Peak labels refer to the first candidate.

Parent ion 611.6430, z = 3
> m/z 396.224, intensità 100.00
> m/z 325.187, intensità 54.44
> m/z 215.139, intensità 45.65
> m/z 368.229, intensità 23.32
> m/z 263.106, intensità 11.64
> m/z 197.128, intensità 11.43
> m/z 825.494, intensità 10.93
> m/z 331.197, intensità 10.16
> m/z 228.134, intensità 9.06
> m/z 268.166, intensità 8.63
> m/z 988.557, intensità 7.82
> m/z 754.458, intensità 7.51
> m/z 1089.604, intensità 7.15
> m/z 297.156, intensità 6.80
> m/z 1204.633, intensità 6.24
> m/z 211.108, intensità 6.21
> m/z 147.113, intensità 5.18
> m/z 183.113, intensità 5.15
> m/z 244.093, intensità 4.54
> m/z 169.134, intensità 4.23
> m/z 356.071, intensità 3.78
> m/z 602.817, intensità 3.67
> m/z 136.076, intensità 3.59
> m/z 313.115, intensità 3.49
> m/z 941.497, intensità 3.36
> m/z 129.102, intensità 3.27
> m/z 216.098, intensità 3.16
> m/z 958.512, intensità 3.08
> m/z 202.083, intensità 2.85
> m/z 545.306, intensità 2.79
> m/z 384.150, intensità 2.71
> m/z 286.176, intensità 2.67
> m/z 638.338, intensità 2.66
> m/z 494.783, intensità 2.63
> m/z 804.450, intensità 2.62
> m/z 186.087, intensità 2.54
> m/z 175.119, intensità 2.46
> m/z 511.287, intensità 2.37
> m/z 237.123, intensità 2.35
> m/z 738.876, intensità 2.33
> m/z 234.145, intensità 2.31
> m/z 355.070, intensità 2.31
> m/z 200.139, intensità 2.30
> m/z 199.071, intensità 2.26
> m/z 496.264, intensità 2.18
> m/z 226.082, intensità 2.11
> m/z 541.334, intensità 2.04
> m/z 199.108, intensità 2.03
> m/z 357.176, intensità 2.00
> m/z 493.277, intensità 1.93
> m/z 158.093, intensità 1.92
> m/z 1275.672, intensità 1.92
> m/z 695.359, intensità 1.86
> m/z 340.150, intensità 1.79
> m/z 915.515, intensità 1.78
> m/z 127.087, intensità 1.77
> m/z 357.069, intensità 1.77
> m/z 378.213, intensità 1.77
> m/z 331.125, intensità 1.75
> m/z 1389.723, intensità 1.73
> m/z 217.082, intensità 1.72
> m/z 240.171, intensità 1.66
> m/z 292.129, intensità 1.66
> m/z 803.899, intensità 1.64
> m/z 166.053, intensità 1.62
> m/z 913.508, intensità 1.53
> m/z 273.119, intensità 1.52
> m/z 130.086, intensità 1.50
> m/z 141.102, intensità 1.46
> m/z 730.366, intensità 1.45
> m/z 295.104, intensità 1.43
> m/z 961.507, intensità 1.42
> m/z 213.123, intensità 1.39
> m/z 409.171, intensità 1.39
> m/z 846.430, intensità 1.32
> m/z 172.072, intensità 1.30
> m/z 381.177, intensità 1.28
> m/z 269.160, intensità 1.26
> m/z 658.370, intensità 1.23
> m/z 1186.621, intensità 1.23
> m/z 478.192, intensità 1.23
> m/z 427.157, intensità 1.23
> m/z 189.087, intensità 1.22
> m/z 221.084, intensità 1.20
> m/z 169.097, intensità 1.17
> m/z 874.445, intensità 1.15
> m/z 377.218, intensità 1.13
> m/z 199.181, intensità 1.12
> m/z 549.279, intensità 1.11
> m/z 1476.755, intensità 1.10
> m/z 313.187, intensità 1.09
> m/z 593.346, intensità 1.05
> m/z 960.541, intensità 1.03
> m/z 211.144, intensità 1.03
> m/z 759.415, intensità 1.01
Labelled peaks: [(129.102, "y1-H2O"), (130.086, "y1-NH3"), (136.076, "immonium Y"), (147.113, "y1"), (200.139, "a2"), (211.108, "b2-NH3"), (228.134, "b2"), (234.145, "y2"), (273.119, "internal SNA"), (292.129, "internal YAG"), (313.115, "internal NES-H2O"), (313.187, "y3-H2O"), (331.125, "internal NES"), (331.197, "y3"), (340.150, "b3-NH3"), (357.176, "b3"), (494.783, "y9++"), (541.334, "y5"), (545.306, "y10++"), (602.817, "y11++"), (638.338, "y12++"), (695.359, "y13++"), (730.366, "y14-NH3++"), (738.876, "y14++"), (754.458, "y7"), (825.494, "y8"), (988.557, "y9"), (1089.604, "y10"), (1186.621, "y11-H2O"), (1204.633, "y11"), (1275.672, "y12"), (1389.723, "y13"), (1476.755, "y14")]
Peptide call: LNESNADTYAGRPLPSK
Posterior probability: 99%
Modified residues: none
Elemental formula: C78H125N23O28
Theoretical neutral mass: 1831.9064 Da
Intensity explained: 25%
Bond coverage: 13 of 16
From protein: Structural maintenance of chromosomes flexible hinge domain-containing protein 1 (SMCHD1, A6NHR9)
Organism: Homo sapiens
Precursor neutral mass: 1831.907 Da
Stretches of unproven order: L1-N2, G11-R12, P13-L14

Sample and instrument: Derived from Homo sapiens. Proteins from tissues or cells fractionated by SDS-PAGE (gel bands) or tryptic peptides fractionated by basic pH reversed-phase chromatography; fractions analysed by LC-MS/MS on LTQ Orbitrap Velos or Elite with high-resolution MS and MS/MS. The sample: clinical group: histologically normal; time: adult; material: monocytes; extract: basic reversed-phase peptide fractionation; method: basic reversed-phase fractionation, LTQ Orbitrap Elite; fraction: 22. Precursor fragmentation: HCD.